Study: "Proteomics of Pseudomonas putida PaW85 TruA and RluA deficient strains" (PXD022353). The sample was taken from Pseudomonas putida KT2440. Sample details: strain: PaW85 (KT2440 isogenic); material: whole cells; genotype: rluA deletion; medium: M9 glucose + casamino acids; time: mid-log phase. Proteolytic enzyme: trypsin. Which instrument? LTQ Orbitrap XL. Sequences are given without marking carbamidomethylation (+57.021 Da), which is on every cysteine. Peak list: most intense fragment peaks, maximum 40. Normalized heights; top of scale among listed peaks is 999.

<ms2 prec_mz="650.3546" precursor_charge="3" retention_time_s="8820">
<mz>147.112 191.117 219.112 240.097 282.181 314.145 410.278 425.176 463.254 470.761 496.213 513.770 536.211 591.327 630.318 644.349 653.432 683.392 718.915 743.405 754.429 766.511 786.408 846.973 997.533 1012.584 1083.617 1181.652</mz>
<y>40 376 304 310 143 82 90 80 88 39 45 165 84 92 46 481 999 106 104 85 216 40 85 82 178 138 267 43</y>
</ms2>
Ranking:
1) QQGQAAAIALGHQLVSGATK (firm)
Explained intensity: 41%
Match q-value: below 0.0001
Taxon: Pseudomonas putida
Order not shown by the fragments: A7-I8, A9-L10, H12-V15, S16-T19
Assignments:
644.349	prec-H2O+++
240.097	b2-NH3
754.429	y16++
997.533	y10
683.392	y14++
718.915	y15++
591.327	y12++
463.254	y5
314.145	b3
846.973	y18++
425.176	b4-NH3
496.213	b5-NH3
1181.652	y12
147.112	y1
470.761	y9++